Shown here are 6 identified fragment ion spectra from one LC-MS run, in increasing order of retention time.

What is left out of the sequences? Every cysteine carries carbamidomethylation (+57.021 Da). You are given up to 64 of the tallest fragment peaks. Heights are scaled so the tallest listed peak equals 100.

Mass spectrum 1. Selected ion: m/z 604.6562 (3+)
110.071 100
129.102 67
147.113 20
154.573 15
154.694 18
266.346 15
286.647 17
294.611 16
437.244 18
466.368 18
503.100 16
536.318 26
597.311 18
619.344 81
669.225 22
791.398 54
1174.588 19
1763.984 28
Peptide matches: {"HSVIVVEEKGDPEFVK": 0.90}
Mods: none
Elemental formula: C82H130N20O26
Error: +0.1 ppm
Share of listed intensity explained: 68%
Species: Periplaneta americana
Peak labels:
mz,ion
110.071,H immonium
129.102,y1-H2O
147.113,y1
437.244,b4
536.318,b5
597.311,b11++
619.344,y5
791.398,y7

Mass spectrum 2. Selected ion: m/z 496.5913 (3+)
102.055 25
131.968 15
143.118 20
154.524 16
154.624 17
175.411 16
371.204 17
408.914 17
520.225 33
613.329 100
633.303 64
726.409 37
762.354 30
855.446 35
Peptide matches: {"VRDLELELDEEK": 0.90}
Mods: none
Elemental formula: C63H106N16O25
Error: +0.4 ppm
Share of listed intensity explained: 77%
Peak labels:
mz,ion
102.055,E immonium
371.204,b3
520.225,y4
613.329,b5
633.303,y5
726.409,b6
762.354,y6
855.446,b7

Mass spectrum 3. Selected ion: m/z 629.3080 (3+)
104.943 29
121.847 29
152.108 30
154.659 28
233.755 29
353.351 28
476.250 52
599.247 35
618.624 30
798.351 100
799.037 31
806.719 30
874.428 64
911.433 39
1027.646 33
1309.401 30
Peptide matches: {"NAHFEAQLTPVSDPTMK": 0.90}
Mods: none
Elemental formula: C82H128N22O27S
Error: -1.0 ppm
Share of listed intensity explained: 47%
Species: Periplaneta americana
Peak labels:
mz,ion
476.250,y4
599.247,b5
798.351,b7
874.428,y8
911.433,b8

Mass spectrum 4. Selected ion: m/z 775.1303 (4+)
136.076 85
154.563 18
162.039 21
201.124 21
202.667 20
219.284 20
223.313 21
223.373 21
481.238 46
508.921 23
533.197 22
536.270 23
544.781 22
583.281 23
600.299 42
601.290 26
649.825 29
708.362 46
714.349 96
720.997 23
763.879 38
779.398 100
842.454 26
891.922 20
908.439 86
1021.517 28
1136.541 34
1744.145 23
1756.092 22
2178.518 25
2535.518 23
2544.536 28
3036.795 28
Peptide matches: {"VHQHNILNDQVEVGNTYDIEANIGNYK": 0.90}
Mods: none
Elemental formula: C134H205N39O46
Error: +0.6 ppm
Share of listed intensity explained: 62%
Species: Periplaneta americana
Peak labels:
mz,ion
136.076,Y immonium
481.238,y4
536.270,b9++
600.299,b10++
649.825,b11++
708.362,y6
714.349,b12++
763.879,b13++
779.398,y7
842.454,b7
891.922,y16-NH3++
908.439,y8
1021.517,y9
1136.541,y10

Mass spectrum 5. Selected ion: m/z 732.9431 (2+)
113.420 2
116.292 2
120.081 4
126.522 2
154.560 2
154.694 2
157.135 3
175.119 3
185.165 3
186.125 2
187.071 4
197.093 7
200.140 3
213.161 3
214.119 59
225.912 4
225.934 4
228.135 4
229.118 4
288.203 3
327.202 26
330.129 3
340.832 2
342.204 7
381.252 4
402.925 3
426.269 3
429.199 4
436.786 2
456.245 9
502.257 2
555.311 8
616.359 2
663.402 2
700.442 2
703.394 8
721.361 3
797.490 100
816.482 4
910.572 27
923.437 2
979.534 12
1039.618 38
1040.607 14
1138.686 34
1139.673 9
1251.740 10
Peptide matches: {"VNIVEIPGILEIR": 0.99}
Mods: none
Elemental formula: C67H117N17O19
Error: +0.3 ppm
Share of listed intensity explained: 76%
Species: Periplaneta americana
Peak labels:
mz,ion
175.119,y1
185.165,int IV-CO
186.125,a2
197.093,b2-NH3
200.140,int NI-CO
213.161,int IV
214.119,b2
228.135,int NI
229.118,int VE
288.203,y2
327.202,b3
342.204,y6-NH3++
381.252,int IPGI
426.269,b4
456.245,int NIVE
555.311,b5
700.442,y6
797.490,y7
910.572,y8
1039.618,y9
1138.686,y10

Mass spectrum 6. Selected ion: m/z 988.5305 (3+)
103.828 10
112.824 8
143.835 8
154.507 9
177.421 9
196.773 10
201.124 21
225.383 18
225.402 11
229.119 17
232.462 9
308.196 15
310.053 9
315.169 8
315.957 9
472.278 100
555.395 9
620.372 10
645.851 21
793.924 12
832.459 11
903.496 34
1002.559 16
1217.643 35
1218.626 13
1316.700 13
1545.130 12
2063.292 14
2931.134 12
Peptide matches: {"DLEPPIAGAIADTIGNVVNTVAFNVPLDK": 0.90}
Mods: none
Elemental formula: C133H215N33O43
Error: +1.5 ppm
Share of listed intensity explained: 57%
Species: Periplaneta americana
Peak labels:
mz,ion
201.124,a2
229.119,b2
308.196,int PPI
472.278,y4
793.924,y15++
832.459,y7
903.496,y8
1002.559,y9
1217.643,y11
1316.700,y12

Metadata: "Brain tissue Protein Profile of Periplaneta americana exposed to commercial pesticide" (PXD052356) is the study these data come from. Origin (species): Periplaneta americana. Proteome of brain tissue from American cockroaches killed by exposure to a commercial pesticide (Laxman Rekha) was profiled to identify proteins expressed under pesticide stress. A single pooled brain lysate from treated insects was analysed. Brain lysate in urea/thiourea buffer, TCEP/DTT reduction, trypsin digestion, desalting; EASY-nLC 1200 with PepMap C18 50 cm column, 60 min gradient; Q Exactive Plus Orbitrap, m/z 350-2000. Sample details: material: brain tissue; treatment: commercial pesticide (Laxman Rekha). Digestion: trypsin. Fragmentation used: HCD.